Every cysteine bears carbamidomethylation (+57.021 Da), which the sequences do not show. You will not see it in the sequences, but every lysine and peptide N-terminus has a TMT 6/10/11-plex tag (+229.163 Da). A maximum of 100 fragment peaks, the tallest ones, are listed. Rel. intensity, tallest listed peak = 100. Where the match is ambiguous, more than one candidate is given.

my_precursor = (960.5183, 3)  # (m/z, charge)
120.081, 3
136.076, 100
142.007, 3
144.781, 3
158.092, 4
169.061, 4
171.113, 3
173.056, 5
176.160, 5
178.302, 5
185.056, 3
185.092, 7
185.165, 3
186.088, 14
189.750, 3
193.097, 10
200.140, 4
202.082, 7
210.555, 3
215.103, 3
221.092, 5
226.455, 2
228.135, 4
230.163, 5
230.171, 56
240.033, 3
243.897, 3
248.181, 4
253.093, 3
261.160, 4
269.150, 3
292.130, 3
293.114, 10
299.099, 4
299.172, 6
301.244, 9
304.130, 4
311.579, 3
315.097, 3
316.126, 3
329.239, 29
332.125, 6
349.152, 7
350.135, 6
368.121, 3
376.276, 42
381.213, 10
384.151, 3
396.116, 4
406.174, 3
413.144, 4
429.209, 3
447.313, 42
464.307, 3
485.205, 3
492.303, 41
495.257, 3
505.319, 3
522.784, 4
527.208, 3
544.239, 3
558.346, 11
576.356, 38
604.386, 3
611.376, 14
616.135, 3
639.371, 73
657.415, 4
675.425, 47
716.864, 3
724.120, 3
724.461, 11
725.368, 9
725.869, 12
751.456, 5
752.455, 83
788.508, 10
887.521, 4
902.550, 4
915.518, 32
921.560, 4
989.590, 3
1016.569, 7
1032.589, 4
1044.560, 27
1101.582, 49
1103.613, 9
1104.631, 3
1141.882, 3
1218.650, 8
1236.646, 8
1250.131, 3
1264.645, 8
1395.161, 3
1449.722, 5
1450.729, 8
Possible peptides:
- VYFIYEGYQGLVDGGSNIVEAK (secure, 99%)
PTMs: only the fixed ones
Chemical formula: C128[13C]8H205N27[15N]2O39
Calculated mass: 2878.5159 Da
Mass error: +6.0 ppm
Cleavages seen: 17 of 21
Residues whose order the peaks leave open: Q9-G10, L11-V12, D13-G15
Identified fragments: 120.081 is immonium F | 136.076 is immonium Y | 158.092 is int QG-CO | 171.113 is int GL | 173.056 is int DG | 186.088 is int QG | 193.097 is int GY-CO | 200.140 is int NI-CO | 202.082 is int SN | 215.103 is int VD | 221.092 is int GY | 228.135 is int NI | 230.171 is cleaved tag | 261.160 is int FI | 292.130 is int YQ | 293.114 is int YE | 299.172 is int QGL | 301.244 is a1 | 316.126 is int GGSN | 329.239 is b1 | 332.125 is int YEG-H2O | 349.152 is int GYQ | 350.135 is int YEG | 376.276 is y1 | 406.174 is int GYQG | 447.313 is y2 | 464.307 is a2 | 492.303 is b2 | 558.346 is y3-H2O | 576.356 is y3 | 611.376 is a3 | 639.371 is b3 | 657.415 is y4-H2O | 675.425 is y4 | 724.461 is a4 | 752.455 is b4 | 788.508 is y5 | 887.521 is a5 | 902.550 is y6 | 915.518 is b5 | 989.590 is y7 | 1016.569 is a6 | 1044.560 is b6 | 1101.582 is b7 | 1218.650 is y10 | 1236.646 is a8 | 1264.645 is b8 | 1449.722 is b10

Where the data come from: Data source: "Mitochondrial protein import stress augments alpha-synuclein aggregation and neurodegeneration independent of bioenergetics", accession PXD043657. Sample: Mus musculus. The digest was prepared with trypsin. Which instrument? Orbitrap Fusion Lumos.